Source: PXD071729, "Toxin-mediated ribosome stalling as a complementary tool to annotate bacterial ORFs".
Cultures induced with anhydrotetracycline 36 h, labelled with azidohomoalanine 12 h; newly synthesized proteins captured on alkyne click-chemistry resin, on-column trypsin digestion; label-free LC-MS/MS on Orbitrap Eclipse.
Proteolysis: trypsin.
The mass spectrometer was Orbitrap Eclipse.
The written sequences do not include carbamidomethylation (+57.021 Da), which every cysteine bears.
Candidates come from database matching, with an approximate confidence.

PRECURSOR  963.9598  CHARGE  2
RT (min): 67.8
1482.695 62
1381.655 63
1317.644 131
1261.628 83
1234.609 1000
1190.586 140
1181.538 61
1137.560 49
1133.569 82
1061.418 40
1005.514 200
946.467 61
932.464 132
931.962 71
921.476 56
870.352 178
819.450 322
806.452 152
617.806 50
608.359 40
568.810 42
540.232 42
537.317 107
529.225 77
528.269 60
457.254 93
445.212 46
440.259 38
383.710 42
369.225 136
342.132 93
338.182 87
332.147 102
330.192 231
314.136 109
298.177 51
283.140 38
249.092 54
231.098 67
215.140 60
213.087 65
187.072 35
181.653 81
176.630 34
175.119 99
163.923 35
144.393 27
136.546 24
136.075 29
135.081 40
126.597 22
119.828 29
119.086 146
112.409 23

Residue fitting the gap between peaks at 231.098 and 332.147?
The gap equals 101.049 and corresponds to threonine (T), which has a residue mass of 101.048.

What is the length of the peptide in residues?
It has 17 residues.

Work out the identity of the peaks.
ion	m/z
imm(Y)	136.075
y1	175.119
b2-H2O	213.087
b2	231.098
b3-H2O	314.136
b3	332.147
y2	338.182
b5-H2O	528.269
y11 2+	617.806
y7	806.452
y8	921.476
precursor-CH4SO 2+	931.962
precursor-CH4SO 2+ 13C	932.464
y10	1137.560
y11	1234.609
y12-CH4SO	1317.644
y12	1381.655
y13	1482.695

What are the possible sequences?
TETLTM(+15.99)PSEDAQVAVYR
Confidence: very high
Runners-up: none close
Probable co-eluting peptide: PDEPTGSADPLTSTEEAGGAGEPNAPAPPR [z=3] - b3 342.132, y3 369.225, y5 537.317, b5 540.232, y8 819.450, b9 870.352, y10 1005.514, y12 1133.569, b12 1181.538, y14 1261.628